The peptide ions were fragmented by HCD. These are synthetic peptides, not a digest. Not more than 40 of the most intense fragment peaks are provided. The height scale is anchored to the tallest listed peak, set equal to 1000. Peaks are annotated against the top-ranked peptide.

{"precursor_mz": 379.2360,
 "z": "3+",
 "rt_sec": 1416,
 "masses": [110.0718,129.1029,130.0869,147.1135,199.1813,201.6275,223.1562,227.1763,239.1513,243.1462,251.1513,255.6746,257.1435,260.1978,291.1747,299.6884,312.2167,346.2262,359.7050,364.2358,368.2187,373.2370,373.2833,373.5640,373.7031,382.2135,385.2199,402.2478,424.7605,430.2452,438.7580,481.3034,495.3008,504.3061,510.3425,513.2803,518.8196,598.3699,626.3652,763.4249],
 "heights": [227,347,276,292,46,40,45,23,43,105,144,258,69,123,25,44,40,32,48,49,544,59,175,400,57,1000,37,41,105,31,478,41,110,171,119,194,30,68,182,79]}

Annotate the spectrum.
y1	147.1135
y2	260.1978
y3	373.2833
y4	510.3425
y4++	255.6746
y5++	312.2167
y8++	518.8196
b3	385.2199
b4	513.2803
b4++	257.1435
b5	626.3652
b6	763.4249
b6++	382.2135
b7++	438.7580
b8++	495.3008
y1-H2O	129.1029
y1-NH3	130.0869
b2-NH3	239.1513
b6-NH3++	373.7031
b7-NH3++	430.2452
a5	598.3699
precursor-H2O+++	373.2370
precursor-NH3+++	373.5640
int LL-CO	199.1813
int LH-CO	223.1562
int LL	227.1763
int LH	251.1513
int LHL	364.2358
immonium H	110.0718

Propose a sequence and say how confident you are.
VREQLHLLK
Match probability: 99%